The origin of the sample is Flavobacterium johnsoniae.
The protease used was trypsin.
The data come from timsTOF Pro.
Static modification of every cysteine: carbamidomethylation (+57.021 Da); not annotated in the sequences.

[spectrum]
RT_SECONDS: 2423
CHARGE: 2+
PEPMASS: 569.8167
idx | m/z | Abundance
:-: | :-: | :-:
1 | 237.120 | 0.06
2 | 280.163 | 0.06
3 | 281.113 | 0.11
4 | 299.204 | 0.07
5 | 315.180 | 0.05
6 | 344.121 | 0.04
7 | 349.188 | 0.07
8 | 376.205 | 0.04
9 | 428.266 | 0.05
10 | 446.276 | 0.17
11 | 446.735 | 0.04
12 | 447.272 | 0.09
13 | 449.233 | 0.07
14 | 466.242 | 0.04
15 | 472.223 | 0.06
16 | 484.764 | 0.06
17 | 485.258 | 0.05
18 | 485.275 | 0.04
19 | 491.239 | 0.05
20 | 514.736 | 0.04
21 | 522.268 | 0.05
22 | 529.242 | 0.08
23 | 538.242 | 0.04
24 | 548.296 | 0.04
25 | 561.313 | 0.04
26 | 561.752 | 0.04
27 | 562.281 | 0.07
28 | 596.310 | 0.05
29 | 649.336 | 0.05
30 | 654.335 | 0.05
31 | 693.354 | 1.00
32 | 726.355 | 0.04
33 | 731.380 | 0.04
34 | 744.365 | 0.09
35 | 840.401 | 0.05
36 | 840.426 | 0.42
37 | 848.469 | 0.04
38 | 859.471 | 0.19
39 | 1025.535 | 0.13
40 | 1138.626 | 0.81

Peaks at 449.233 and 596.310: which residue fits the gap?
Peak-to-peak difference 147.077; matches phenylalanine (F), residue mass 147.068.

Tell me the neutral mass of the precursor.
1137.619 Da, i.e. (m/z − 1.00728) × 2.

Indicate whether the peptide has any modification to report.
No.

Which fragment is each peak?
449.233: y5, 596.310: y6 +F, 693.354: y7 +P, 840.426: y8 +F, 484.764: y9++ +K, 1025.535: y10 +G, 299.204: b3 +IGK, 446.276: b4 +F, 848.469: b8, 428.266: b4-H2O, 561.313: p-NH3++, 1138.626: p

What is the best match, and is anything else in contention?
  IGKFPFSASGK	confident, 99%

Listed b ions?
b3, b4 and b8.